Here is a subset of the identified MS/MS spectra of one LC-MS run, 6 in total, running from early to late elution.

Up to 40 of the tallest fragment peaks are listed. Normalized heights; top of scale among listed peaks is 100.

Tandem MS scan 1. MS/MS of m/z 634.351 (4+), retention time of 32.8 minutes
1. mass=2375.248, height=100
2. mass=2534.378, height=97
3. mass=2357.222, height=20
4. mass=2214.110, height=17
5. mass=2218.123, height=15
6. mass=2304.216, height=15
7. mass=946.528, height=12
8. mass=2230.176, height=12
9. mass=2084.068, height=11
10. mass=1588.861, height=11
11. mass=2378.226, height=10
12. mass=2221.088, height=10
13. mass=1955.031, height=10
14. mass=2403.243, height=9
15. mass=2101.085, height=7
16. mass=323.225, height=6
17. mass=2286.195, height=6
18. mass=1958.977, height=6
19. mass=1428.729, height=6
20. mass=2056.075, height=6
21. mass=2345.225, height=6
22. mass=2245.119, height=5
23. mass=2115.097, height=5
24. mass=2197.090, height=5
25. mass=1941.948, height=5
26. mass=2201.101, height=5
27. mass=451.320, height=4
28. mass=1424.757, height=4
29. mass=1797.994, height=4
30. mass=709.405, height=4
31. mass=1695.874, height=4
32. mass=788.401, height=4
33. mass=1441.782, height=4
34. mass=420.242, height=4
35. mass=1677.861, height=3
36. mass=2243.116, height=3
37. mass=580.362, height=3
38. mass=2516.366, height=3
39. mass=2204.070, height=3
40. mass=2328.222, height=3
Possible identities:
  [+304.2071]-IRQEDGQGPRPSSIEEK[+304.2071]: high
Calculated mass: 2533.3746 Da | From protein: Caskin-1 (Caskin1, Q8VHK2) | Protein's organism: Rattus norvegicus
Peak assignments:
* 451.320 = y1
* 580.362 = y2
* 709.405 = y3
* 946.528 = b5
* 1424.757 = b10-NH3
* 1441.782 = b10
* 1588.861 = y12
* 1695.874 = b13-NH3
* 1955.031 = b15
* 2056.075 = a16
* 2084.068 = b16
* 2534.378 = parent

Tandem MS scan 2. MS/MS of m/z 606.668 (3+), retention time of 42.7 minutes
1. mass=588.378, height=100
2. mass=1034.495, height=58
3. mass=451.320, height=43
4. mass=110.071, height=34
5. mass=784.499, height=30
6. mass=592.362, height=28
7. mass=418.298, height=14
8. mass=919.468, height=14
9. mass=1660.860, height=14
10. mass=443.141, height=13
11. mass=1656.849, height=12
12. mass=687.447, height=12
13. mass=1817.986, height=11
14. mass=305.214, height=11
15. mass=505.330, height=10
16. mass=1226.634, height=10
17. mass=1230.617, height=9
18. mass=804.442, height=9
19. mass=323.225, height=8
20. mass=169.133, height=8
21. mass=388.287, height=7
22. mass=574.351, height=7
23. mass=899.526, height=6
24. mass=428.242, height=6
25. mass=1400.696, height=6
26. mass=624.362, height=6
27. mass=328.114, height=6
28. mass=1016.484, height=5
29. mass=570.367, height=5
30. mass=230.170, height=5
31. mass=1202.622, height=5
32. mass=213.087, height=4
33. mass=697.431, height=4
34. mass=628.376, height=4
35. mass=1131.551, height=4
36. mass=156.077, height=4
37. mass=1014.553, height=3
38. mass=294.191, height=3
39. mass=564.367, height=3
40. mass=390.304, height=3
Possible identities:
  [+304.2071]-LSSPDDDPVHK[+304.2071]: very high
Calculated mass: 1816.9816 Da | From protein: dipeptidyl-peptidase IV (Dpp8, A6J5D8) | Protein's organism: Rattus norvegicus
Peak assignments:
* 110.071 = immonium H
* 213.087 = int PD
* 305.214 = whole tag
* 328.114 = int PDD
* 390.304 = a1
* 418.298 = b1
* 443.141 = int PDDD
* 451.320 = y1
* 505.330 = b2
* 564.367 = a3
* 570.367 = y2-H2O
* 574.351 = b3-H2O
* 588.378 = y2
* 592.362 = b3
* 687.447 = y3
* 784.499 = y4
* 804.442 = b5
* 899.526 = y5
* 919.468 = b6
* 1014.553 = y6
* 1016.484 = b7-H2O
* 1034.495 = b7
* 1131.551 = b8
* 1202.622 = a9
* 1226.634 = y8
* 1230.617 = b9
* 1400.696 = y10
* 1817.986 = parent

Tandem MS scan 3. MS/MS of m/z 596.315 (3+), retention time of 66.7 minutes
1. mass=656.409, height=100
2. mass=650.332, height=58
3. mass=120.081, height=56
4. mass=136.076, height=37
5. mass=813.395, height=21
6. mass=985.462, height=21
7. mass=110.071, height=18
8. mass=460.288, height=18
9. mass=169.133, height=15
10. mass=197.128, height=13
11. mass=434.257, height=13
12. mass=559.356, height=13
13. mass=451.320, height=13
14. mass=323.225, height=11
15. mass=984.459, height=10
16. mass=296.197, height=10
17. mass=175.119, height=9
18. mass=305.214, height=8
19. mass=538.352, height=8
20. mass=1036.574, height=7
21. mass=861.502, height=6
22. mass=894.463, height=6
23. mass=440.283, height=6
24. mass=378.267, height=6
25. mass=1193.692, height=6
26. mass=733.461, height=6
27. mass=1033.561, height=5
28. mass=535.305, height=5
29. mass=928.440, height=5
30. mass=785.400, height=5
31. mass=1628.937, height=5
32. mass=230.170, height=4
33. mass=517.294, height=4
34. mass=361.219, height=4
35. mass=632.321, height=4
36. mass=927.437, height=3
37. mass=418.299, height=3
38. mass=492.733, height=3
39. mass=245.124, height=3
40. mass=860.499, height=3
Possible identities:
  [+304.2071]-ETDYNGFPVVVSR: very high
Calculated mass: 1785.9222 Da | From protein: H(+)/Cl(-) exchange transporter 4 (Clcn4, P51794) | Protein's organism: Rattus norvegicus
Peak assignments:
* 120.081 = immonium F
* 136.076 = immonium Y
* 169.133 = int PV-CO
* 175.119 = y1
* 197.128 = int PV
* 245.124 = y2-NH3
* 296.197 = int PVV
* 305.214 = whole tag
* 361.219 = y3
* 434.257 = b1
* 460.288 = y4
* 517.294 = b2-H2O
* 535.305 = b2
* 559.356 = y5
* 632.321 = b3-H2O
* 650.332 = b3
* 656.409 = y6
* 785.400 = a4
* 813.395 = b4
* 860.499 = y8
* 927.437 = b5
* 984.459 = b6

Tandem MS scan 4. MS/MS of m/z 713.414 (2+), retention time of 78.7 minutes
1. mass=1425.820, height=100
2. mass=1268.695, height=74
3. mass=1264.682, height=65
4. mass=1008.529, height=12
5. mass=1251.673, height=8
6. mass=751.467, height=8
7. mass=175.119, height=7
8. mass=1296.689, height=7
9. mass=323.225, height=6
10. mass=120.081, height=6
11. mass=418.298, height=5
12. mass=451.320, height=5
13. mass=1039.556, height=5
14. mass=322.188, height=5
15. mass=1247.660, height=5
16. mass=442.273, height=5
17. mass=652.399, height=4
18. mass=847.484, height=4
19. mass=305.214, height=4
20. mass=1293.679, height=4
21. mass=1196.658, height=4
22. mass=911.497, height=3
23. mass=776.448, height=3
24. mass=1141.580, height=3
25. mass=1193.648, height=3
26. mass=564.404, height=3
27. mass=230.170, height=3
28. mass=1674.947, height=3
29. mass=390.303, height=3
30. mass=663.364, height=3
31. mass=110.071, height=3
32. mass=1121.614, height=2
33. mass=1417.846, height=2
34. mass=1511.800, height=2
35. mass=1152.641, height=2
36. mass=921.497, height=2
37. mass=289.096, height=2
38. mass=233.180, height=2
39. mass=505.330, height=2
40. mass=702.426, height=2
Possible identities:
  [+304.2071]-ISFVC[+57.0215]QIVR: very high
Calculated mass: 1424.8134 Da
Peak assignments:
* 120.081 = immonium F
* 175.119 = y1
* 305.214 = whole tag
* 390.303 = a1
* 418.298 = b1
* 505.330 = b2
* 652.399 = b3
* 751.467 = b4
* 911.497 = b5
* 921.497 = y7
* 1008.529 = y8
* 1039.556 = b6
* 1152.641 = b7
* 1425.820 = parent

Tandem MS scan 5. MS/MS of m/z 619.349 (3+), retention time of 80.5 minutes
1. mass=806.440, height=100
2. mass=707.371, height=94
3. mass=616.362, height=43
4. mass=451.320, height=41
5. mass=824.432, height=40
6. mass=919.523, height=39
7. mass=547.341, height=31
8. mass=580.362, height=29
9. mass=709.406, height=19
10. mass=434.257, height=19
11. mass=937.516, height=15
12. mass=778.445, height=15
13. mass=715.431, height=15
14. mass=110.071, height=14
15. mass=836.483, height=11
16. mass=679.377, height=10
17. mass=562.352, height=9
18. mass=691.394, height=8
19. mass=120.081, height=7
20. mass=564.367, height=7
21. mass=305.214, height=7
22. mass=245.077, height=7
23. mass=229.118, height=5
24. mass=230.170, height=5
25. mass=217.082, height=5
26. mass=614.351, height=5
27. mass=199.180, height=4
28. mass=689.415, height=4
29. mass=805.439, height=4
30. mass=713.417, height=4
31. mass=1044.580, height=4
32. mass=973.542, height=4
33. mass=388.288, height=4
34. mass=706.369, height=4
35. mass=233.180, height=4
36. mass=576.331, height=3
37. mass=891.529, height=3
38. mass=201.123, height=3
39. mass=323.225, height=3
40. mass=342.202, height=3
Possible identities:
  [+304.2071]-ELC[+57.0215]VLLDEEK[+304.2071]: very high
Calculated mass: 1855.0258 Da | From protein: Coiled-coil domain containing 85A (Ccdc85a, A0ABK0LS67) | Protein's organism: Rattus norvegicus
Peak assignments:
* 201.123 = int LD-CO
* 217.082 = int DE-CO
* 229.118 = int LD
* 245.077 = int DE
* 305.214 = whole tag
* 342.202 = int LLD
* 434.257 = b1
* 451.320 = y1
* 547.341 = b2
* 562.352 = y2-H2O
* 580.362 = y2
* 679.377 = a3
* 691.394 = y3-H2O
* 707.371 = b3
* 709.406 = y3
* 778.445 = a4
* 806.440 = b4
* 824.432 = y4
* 891.529 = a5
* 919.523 = b5
* 937.516 = y5

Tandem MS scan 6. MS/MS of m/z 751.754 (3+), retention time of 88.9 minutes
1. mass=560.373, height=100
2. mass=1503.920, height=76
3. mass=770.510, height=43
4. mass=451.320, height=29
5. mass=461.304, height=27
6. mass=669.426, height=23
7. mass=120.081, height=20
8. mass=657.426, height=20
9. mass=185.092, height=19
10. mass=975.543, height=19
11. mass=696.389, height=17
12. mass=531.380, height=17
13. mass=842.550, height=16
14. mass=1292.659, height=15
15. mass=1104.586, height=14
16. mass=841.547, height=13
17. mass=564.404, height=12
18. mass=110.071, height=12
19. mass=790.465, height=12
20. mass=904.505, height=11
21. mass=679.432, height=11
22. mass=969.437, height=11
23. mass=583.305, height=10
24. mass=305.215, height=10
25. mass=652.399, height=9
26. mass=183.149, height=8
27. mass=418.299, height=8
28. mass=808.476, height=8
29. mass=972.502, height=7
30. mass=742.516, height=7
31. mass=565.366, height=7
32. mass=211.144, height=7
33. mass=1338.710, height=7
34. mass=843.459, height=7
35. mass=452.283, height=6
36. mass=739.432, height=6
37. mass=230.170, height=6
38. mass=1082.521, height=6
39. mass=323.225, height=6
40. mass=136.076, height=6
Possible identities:
  [+304.2071]-LISGDNAEIDLEDLK[+304.2071]: very high
Calculated mass: 2252.2397 Da
Peak assignments:
* 305.215 = whole tag
* 418.299 = b1
* 451.320 = y1
* 531.380 = b2
* 564.404 = y2
* 657.426 = b4-H2O
* 679.432 = y3
* 790.465 = b5
* 808.476 = y4
* 904.505 = b6
* 975.543 = b7
* 1104.586 = b8

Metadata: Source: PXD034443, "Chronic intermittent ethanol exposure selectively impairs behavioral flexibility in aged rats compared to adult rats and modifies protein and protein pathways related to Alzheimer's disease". Taxon: Rattus norvegicus. Recorded for this sample: material: hippocampus; time: aged (70 weeks old at start); tmt mix: ethanol gavage and water gavage rats; fraction: 20. Cleavage enzyme: trypsin. The mass spectrometer used for acquisition was Q Exactive HF.